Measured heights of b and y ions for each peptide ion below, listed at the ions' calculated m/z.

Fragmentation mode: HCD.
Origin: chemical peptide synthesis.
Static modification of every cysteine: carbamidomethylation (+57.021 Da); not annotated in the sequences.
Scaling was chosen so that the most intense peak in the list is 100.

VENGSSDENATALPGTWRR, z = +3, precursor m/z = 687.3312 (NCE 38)
175.119 56 y1
229.118 56 b2
386.714 31 y6^2
443.256 7 y7^2
478.775 13 y8^2
529.299 18 y9^2
564.817 21 y10^2
621.839 35 y11^2
675.369 7 y5
686.360 100 y12^2
743.873 27 y13^2
772.421 39 y6
787.390 42 y14^2
830.906 24 y15^2
859.416 42 y16^2
916.438 58 y17^2
956.542 13 y8
980.959 11 y18^2
1057.590 5 y9
1288.565 4 b13

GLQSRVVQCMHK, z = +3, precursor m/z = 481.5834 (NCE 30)
147.113 4 y1
171.113 11 b2
271.656 1 b5^2
284.172 6 y2
288.125 1 y4^2
299.171 1 b3
321.190 1 b6^2
401.689 1 y6^2
415.212 2 y3
451.223 1 y7^2
529.273 2 y8^2
542.305 3 b5
572.789 45 y9^2
575.243 7 y4
636.819 100 y10^2
641.373 6 b6
693.361 1 y11^2
703.301 6 y5
740.441 2 b7
802.370 2 y6
868.500 1 b8
901.438 1 y7

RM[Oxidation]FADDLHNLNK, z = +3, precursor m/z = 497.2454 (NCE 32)
147.113 41 y1
261.156 26 y2
304.144 10 b2
313.174 57 y5^2
369.716 39 y6^2
374.240 11 y3
427.230 7 y7^2
451.212 22 b3
488.283 47 y4
501.727 48 b8^2
522.249 11 b4
558.748 80 b9^2
615.290 13 b10^2
625.342 43 y5
637.276 17 b5
672.312 7 b11^2
738.426 4 y6
752.303 100 b6
853.453 3 y7
865.387 63 b7
968.480 5 y8
1002.446 4 b8

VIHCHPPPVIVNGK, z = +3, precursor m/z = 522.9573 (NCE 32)
147.113 15 y1
204.134 22 y2
213.160 14 b2
318.177 26 y3
324.158 7 b5^2
350.219 23 b3
363.729 17 y7^2
372.684 16 b6^2
412.255 86 y8^2
417.246 19 y4
421.211 12 b7^2
460.782 100 y9^2
469.737 15 b8^2
510.249 17 b4
519.271 19 b9^2
529.311 10 y10^2
530.330 22 y5
575.813 13 b10^2
609.327 22 y11^2
625.347 3 b11^2
629.398 11 y6
647.308 43 b5
677.856 50 y12^2
726.451 65 y7
734.398 8 y13^2
744.361 3 b6
823.504 47 y8
920.556 85 y9
938.466 7 b8
1037.535 10 b9
1057.615 14 y10
1150.619 4 b10

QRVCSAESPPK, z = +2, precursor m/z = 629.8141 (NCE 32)
147.113 4 y1
244.166 23 y2
285.167 4 b2
341.218 100 y3
416.193 8 b7^2
428.250 32 y4
459.709 9 b8^2
508.235 6 b9^2
544.266 3 b4
556.761 3 b10^2
631.298 2 b5
702.335 8 b6
715.362 2 y7
831.378 50 b7
875.393 3 y8
918.410 92 b8
974.461 4 y9

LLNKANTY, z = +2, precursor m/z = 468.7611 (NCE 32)
182.081 49 y1
227.175 32 b2
283.129 24 y2
341.218 6 b3
397.172 3 y3
468.209 2 y4
469.313 3 b4
540.350 9 b5
596.304 21 y5
654.393 14 b6
710.347 100 y6
755.441 7 b7
823.431 35 y7

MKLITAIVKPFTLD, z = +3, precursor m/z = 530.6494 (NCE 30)
134.045 100 y1
247.129 40 y2
260.143 23 b2
329.701 12 b6^2
373.227 31 b3
486.311 23 b4
587.359 27 b5
592.298 21 y5
658.396 52 b6
672.410 17 b12^2
720.393 22 y6
771.480 41 b7
819.461 22 y7
870.548 33 b8

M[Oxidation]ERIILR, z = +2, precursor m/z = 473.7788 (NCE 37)
175.119 100 y1
273.639 1 b4^2
277.085 2 b2
288.203 21 y2
330.181 1 b5^2
335.740 46 y5^2
400.261 31 y6^2
401.287 36 y3
433.186 4 b3
514.371 53 y4
546.270 9 b4
659.354 15 b5
772.439 6 b6

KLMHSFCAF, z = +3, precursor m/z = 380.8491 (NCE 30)
166.086 100 y1
237.123 4 y2
242.186 1 b2
255.646 3 b4^2
299.163 8 b5^2
372.697 27 b6^2
452.712 37 b7^2
488.231 6 b8^2
510.286 9 b4
597.318 8 b5
744.386 10 b6
904.417 4 b7